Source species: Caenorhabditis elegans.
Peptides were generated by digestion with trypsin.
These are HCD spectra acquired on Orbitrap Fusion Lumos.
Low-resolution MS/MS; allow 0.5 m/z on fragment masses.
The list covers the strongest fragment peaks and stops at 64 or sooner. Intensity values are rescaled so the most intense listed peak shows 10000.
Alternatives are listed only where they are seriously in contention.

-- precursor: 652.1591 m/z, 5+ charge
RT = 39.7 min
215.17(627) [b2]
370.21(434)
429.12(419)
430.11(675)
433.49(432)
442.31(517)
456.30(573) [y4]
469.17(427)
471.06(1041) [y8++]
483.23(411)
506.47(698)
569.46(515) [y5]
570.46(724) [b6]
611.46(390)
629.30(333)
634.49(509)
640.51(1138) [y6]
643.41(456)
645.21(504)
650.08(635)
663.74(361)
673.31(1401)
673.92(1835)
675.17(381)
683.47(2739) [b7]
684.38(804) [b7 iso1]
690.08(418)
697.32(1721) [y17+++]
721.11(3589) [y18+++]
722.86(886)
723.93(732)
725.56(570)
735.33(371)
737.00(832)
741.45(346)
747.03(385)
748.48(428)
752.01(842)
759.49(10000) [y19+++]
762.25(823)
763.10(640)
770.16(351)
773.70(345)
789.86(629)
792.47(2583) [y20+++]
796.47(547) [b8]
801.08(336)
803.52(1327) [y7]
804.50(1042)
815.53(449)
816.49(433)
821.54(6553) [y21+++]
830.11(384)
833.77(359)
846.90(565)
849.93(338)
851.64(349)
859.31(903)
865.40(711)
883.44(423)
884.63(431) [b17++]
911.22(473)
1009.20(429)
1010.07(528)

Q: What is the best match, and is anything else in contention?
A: TLVKGAIISVDAAPFRQWYEAHYALPLAR
Estimated probability: 0.99

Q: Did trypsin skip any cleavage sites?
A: 2 in total, after K4 and R16.